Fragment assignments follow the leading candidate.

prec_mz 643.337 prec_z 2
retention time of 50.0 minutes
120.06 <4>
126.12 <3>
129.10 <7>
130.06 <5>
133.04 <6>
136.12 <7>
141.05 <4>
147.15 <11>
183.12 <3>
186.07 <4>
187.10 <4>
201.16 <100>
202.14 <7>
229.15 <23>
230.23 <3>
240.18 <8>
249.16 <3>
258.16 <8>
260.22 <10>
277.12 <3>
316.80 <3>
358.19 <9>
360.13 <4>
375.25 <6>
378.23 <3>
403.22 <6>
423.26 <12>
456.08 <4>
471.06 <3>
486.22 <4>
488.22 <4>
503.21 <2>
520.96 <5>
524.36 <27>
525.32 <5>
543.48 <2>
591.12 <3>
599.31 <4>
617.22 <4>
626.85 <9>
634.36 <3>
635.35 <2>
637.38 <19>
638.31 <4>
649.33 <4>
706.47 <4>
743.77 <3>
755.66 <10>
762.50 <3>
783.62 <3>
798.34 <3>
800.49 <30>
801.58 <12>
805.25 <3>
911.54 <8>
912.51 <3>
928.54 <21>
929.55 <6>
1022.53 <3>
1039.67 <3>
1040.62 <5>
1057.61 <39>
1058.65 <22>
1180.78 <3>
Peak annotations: y1 147.15, y2 260.22, y3 423.26, y4 524.36, y5 637.38, y6 800.49, y7 928.54, y8 1057.61, b2 229.15, b3 358.19, b4 486.22, b5 649.33, b6 762.50, y1-H2O 129.10, y7-NH3 911.54, y8-NH3 1040.62, a2 201.16, prec-H2O 2+ 634.36, immonium Y 136.12, y4 iso1 525.32, y5 iso1 638.31, y6 iso1 801.58, y7-NH3 iso1 912.51, y7 iso1 929.55, y8 iso1 1058.65
Ranking: {"DIEQYITYLK": "high"}
Modifications: none
Calculated mass: 1284.6602 Da
Bonds covered: 8 of 9
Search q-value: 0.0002

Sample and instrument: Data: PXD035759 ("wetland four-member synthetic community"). Sample conditions: organism: Ruminiclostridium cellulolyticum + Desulfovibrio vulgaris + Methanospirillum hungatei + Methanosaeta concilii; strain: H10 + Hildenborough + JF-1 + GP6; material: cells (quad-culture cell pellet); medium: modified VM medium with 10 g/L cellulose. Digestion of the proteins employed trypsin. Recorded with HCD fragmentation (instrument: LTQ Orbitrap Elite). The fragment scans are low resolution (about ±0.5 m/z).